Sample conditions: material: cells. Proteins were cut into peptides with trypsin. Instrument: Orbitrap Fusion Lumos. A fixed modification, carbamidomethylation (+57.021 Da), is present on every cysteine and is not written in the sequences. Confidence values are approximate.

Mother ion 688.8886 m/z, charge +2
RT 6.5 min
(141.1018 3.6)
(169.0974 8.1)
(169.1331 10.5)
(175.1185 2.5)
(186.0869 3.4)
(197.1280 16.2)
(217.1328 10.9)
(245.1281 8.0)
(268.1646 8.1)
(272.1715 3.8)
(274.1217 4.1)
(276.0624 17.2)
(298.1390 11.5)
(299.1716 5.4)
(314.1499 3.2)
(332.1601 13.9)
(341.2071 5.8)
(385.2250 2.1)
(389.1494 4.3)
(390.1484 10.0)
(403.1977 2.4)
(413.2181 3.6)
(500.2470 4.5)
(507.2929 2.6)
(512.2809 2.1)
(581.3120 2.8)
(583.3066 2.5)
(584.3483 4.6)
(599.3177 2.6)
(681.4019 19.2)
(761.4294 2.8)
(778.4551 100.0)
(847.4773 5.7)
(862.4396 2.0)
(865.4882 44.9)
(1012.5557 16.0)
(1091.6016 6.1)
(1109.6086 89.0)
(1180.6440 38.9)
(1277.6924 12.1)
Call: VPAPFSPPPSKPR - 0.99
Modified residues: none
Monoisotopic mass: 1375.7612 Da
Share of listed intensity explained: 88%
Cleavages seen: 10 of 12
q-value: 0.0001
Precursor neutral mass: 1375.763 Da
Order taken from the database: P9-K11
Peaks accounted for: PA-CO internal (141.1018); PA internal (169.0974); a2 (169.1331); y1 (175.1185); b2 (197.1280); PF-CO internal (217.1328); PF internal (245.1281); b3 (268.1646); y2 (272.1715); PFS-H2O internal (314.1499); PFS internal (332.1601); y6^2+ (341.2071); APFS internal (403.1977); PAPF internal (413.2181); PAPFS internal (500.2470); PPPSK internal (507.2929); b5 (512.2809); b6-H2O (581.3120); y5 (584.3483); b6 (599.3177); y6 (681.4019); y7-NH3 (761.4294); y7 (778.4551); y8-H2O (847.4773); y8 (865.4882); y9 (1012.5557); y10-H2O (1091.6016); y10 (1109.6086); y11 (1180.6440); y12 (1277.6924)